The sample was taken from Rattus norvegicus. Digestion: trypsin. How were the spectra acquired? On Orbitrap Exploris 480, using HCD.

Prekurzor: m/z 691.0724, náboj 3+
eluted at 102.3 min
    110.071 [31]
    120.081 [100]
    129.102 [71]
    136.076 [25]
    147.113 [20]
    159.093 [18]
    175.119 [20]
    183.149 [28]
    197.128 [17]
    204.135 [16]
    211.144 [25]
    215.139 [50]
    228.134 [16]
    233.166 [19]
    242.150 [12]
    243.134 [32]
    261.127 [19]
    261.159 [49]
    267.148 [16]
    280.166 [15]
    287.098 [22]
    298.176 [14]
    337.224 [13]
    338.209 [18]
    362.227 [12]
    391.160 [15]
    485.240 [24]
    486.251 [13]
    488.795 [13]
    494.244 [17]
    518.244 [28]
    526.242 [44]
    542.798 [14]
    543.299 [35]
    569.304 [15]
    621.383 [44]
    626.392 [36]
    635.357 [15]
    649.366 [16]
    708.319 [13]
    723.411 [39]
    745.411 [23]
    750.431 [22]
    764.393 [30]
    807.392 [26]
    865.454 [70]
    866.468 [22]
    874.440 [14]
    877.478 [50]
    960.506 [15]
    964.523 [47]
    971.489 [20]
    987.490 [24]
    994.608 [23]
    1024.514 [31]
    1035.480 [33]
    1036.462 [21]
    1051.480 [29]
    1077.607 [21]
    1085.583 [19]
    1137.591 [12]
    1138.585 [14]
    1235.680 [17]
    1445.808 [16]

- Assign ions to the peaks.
  y1 = 175.119, y5 = 621.383, y6 = 750.431, y7 = 865.454, y8 = 964.523, y9 = 1077.607, y11 = 1235.680, y13 = 1445.808, y13++ = 723.411, b2 = 242.150, b6 = 626.392, b7++ = 362.227, b10 = 994.608, b3-H2O = 337.224, b3-NH3 = 338.209, b10-H2O++ = 488.795, internal-PLS-H2O = 280.166, internal-PLS = 298.176, imm(H) = 110.071

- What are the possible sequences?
  (ac)-AKLTAVPLSALVDEPVHIR (0.99)
Probably mixed in: ELLM(ox)LENFIGGK (2+), giving y1 = 147.113, y2 = 204.135, b2 = 243.134, y3 = 261.159, y7 = 764.393, y8 = 877.478, y9 = 1024.514